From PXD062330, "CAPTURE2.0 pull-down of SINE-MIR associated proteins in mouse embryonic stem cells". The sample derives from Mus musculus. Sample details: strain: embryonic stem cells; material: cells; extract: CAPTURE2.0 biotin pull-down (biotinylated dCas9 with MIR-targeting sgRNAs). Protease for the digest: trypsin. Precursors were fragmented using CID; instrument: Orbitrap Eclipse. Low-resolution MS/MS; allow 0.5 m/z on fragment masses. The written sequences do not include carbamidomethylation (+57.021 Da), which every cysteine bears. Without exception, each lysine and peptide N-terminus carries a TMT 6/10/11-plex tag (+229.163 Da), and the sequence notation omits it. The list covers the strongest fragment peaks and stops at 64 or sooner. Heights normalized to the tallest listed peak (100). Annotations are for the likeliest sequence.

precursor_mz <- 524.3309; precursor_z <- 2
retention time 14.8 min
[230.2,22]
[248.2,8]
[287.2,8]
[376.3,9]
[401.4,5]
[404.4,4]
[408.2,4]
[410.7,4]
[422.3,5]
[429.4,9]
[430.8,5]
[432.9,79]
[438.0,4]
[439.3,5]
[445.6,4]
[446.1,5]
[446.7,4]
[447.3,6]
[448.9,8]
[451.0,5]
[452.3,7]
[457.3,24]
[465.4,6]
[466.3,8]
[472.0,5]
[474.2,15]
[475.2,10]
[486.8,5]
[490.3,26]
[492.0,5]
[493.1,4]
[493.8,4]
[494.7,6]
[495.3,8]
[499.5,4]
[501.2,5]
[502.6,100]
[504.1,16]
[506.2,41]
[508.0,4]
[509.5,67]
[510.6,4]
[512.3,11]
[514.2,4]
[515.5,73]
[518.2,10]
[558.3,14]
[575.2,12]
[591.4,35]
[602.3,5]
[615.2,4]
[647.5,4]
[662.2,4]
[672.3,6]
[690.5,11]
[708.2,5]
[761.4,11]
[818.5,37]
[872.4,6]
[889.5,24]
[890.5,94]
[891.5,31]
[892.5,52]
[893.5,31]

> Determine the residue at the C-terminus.
Lysine [K].

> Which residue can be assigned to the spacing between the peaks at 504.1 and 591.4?
That is a gap of 87.3, so it matches serine (S) (residue mass 87.0).

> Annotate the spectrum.
287.2: b1 | 376.3: y1 | 429.4: a3 | 439.3: b3-H2O | 457.3: b3 | 504.1: y3 | 515.5: p-H2O++ | 591.4: y4 | 615.2: b5 | 690.5: y5 | 761.4: y6

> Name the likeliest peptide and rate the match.
GAVSAGK [firm, 98%]

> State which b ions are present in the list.
b1, b3 and b5.

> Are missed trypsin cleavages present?
Zero missed sites.